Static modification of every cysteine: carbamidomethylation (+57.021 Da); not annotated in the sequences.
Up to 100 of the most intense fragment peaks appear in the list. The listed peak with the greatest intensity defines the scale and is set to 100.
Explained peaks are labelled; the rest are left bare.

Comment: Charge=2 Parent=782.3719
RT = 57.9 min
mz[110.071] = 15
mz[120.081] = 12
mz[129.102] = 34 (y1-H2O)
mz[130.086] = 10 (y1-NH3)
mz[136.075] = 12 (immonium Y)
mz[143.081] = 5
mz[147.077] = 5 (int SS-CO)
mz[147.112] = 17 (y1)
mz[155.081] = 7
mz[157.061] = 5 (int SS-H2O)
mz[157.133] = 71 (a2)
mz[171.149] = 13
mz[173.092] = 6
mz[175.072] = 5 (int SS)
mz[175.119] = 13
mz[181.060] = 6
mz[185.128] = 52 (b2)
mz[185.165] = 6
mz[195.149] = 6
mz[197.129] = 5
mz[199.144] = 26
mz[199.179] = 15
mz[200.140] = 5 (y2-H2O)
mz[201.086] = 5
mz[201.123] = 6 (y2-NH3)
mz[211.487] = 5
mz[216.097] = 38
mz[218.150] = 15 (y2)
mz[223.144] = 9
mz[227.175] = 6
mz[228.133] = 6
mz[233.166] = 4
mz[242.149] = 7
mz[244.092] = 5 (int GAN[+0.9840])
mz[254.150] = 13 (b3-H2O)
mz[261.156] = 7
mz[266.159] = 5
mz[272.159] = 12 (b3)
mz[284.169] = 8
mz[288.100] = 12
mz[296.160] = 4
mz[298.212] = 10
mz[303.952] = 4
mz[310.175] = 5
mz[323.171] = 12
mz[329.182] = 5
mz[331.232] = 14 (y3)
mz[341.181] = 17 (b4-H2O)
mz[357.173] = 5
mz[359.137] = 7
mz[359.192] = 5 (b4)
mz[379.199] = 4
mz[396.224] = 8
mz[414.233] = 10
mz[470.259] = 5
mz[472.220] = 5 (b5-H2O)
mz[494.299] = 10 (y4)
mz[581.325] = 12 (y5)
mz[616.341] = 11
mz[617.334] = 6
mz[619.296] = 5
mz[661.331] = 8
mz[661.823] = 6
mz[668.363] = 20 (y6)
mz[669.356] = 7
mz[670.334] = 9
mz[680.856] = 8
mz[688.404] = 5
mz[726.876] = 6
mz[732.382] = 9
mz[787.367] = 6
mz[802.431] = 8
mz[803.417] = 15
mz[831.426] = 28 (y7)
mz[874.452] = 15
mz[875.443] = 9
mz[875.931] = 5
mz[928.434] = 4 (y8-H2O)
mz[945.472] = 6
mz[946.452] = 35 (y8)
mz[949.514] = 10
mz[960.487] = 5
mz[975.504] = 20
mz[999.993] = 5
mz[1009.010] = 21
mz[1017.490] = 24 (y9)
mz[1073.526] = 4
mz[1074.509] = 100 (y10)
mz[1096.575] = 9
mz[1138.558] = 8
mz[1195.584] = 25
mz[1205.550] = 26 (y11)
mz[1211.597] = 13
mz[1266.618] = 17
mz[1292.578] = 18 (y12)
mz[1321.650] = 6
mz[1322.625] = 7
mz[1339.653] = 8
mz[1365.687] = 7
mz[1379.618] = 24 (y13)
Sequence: ALSSMGAN[+0.9840]YSSYLAK
ID confidence: very high
Other candidates: none
PTMs: deamidation on N8
Calculated mass: 1562.7287 Da
Precursor mass error: +0.4 ppm
Intensity explained: 49%
Cleavages seen: 13 of 14
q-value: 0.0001
Protein: Troponin T, fast skeletal muscle (Tnnt3, Q9QZ47)
Location: 160-174
Organism: Mus musculus

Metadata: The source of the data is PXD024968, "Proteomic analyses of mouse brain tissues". Sample source (organism): Mus musculus. The study examines brain proteome changes in a creatine transporter (Slc6a8) knockout mouse model of creatine transporter deficiency and the effect of intranasal dodecyl creatine ester treatment. Label-free proteomics was done on cortex, hippocampus, cerebellum, brain stem and muscle from wild-type, vehicle-treated knockout and treated knockout mice (8 per group). This run set holds vehicle-treated knockout and wild-type mice. The peptides result from digestion with trypsin. Peptides were fragmented with HCD and the spectra were recorded on Q Exactive HF.